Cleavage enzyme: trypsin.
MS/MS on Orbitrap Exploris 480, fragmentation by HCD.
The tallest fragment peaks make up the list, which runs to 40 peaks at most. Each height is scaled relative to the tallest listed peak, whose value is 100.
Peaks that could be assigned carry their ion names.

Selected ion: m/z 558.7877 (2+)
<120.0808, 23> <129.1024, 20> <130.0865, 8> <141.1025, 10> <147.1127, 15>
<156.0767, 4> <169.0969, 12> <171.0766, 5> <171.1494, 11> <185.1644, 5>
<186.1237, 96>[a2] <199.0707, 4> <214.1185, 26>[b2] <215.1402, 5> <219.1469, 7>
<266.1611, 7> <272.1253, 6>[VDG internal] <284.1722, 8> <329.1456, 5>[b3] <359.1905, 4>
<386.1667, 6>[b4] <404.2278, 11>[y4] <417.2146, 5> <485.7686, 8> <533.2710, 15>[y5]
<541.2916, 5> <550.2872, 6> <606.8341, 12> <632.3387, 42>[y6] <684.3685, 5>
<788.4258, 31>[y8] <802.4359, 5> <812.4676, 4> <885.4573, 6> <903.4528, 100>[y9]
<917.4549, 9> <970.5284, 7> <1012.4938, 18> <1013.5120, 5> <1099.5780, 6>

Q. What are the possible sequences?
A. NVDGVVEASAR
Confidence: very strong
Close rivals: none
Likely also present: QSFVIESAKTEAVHK (3+, m/z 558.63): y1 147.11, y2 284.17, y6 684.37, y7 812.47, y9 970.53, y10 1099.58